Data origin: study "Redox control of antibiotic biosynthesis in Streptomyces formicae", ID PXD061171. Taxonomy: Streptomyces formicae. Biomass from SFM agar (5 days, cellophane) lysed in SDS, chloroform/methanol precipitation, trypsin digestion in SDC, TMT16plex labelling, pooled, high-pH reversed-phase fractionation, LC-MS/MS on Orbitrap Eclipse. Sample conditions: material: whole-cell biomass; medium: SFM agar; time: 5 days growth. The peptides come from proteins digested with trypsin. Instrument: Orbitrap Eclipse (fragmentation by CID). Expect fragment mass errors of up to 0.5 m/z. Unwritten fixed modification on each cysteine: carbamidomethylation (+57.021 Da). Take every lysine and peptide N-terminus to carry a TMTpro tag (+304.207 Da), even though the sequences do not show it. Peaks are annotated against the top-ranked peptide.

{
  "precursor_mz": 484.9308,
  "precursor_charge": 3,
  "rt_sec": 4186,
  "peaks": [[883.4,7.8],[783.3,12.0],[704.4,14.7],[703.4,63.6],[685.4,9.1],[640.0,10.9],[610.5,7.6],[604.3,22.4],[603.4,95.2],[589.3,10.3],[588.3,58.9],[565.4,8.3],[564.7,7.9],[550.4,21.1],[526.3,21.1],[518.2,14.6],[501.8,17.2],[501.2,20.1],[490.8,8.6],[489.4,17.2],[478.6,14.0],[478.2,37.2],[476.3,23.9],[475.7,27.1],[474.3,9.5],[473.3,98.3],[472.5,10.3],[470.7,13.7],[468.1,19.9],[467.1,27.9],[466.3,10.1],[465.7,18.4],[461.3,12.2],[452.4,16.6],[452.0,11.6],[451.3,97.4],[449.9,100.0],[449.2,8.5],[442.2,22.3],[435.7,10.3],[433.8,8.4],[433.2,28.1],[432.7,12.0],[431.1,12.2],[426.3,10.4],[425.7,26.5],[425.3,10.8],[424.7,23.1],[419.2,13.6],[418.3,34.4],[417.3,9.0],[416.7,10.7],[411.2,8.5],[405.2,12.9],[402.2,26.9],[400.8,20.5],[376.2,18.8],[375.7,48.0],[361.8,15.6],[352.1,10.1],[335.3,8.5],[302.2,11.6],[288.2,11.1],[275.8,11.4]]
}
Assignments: {"y2": 288.2, "y3": 402.2, "y4": 473.3, "y5": 588.3, "y6": 703.4, "y6(2+)": 352.1, "y7(2+)": 425.7, "y9(2+)": 518.2, "b1": 418.3, "b2": 489.4, "b3": 603.4, "b4(2+)": 375.7, "b5(2+)": 433.2, "b6(2+)": 490.8, "b7(2+)": 526.3, "b9(2+)": 640.0, "b1 isotope": 419.2, "y4 isotope": 474.3, "y5 isotope": 589.3, "b3 isotope": 604.3, "y6 isotope": 704.4}
Assignment: LANFDDANLR
Confidence in the match: 0.99
Molecular formula: C57[13C]7H102N16[15N]2O20; Calculated monoisotopic mass: 1451.7693 Da; Cleavages seen: 9 of 9; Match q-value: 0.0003; Source protein: Probable cell division protein WhiA (whiA, A0A291Q574); Location: 224-233; Organism: Streptomyces formicae